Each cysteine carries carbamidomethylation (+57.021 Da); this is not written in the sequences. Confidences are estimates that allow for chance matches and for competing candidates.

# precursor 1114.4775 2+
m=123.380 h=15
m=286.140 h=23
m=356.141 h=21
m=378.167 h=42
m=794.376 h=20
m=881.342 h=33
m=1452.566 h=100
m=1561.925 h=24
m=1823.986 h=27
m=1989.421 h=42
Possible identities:
* VYDIDGIGEDNGVEDDSSSNK	low
Precursor neutral mass: 2226.940 Da
Ions assigned:
m=123.380 h=15 [none]
m=286.140 h=23 [int IDG]
m=356.141 h=21 [none]
m=378.167 h=42 [b3+]
m=794.376 h=20 [none]
m=881.342 h=33 [y8+]
m=1452.566 h=100 [y14+]
m=1561.925 h=24 [none]
m=1823.986 h=27 [none]
m=1989.421 h=42 [none]

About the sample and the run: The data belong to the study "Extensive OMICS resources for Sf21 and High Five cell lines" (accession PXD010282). The study covers Spodoptera frugiperda and Trichoplusia ni. Sample details: strain: High Five; material: cells; extract: tryptic peptides, high pH reversed-phase prefractionated; method: MaxQuant Andromeda peak list, HCD FTMS. The proteins were cleaved with trypsin. Note that fragments of known charge are reported as if singly charged.